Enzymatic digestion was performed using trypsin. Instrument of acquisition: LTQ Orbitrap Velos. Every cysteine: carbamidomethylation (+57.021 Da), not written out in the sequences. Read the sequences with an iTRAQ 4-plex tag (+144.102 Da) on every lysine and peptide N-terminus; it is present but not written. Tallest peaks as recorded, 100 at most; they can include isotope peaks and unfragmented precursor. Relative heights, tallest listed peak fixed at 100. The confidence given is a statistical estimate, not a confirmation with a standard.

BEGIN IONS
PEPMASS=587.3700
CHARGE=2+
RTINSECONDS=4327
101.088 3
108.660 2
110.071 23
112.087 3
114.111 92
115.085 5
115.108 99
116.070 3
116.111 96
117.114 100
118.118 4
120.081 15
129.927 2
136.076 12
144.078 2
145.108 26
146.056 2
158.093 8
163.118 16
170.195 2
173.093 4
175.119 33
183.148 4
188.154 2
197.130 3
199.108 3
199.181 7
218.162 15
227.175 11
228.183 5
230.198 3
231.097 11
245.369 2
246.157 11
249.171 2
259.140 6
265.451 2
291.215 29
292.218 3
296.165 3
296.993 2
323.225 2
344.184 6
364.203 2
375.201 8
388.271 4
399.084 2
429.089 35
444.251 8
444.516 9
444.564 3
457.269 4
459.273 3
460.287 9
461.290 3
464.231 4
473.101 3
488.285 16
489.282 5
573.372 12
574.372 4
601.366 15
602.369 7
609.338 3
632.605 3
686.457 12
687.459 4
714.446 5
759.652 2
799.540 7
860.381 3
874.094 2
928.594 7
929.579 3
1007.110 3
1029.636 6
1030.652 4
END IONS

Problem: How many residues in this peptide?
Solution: Residue count: 9.

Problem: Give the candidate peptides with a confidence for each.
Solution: {"TEIIILATR": "99%"}

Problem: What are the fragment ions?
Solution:
imm R-NH3: 112.087
tag reporter: 114.111
tag reporter: 115.108
tag reporter: 116.111
tag reporter: 117.114
tag reporter isotope: 118.118
cleaved tag: 145.108
y1-NH3: 158.093
y1: 175.119
a1: 218.162
b1: 246.157
y2-NH3: 259.140
b2: 375.201
y4: 460.287
y4 isotope: 461.290
b3: 488.285
b3 isotope: 489.282
y5: 573.372
y5 isotope: 574.372
b4: 601.366
b4 isotope: 602.369
y6: 686.457
y6 isotope: 687.459
b5: 714.446
y7: 799.540
y8: 928.594

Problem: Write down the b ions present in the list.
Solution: b1, b2, b3, b4 and b5.

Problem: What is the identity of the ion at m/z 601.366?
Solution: m/z 601.366 is assigned as b4, that is, the first 4 residues (TEII), charge 1+.

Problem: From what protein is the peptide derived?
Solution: Small ribosomal subunit protein uS3 (RPS3, P23396), residues 46 to 54.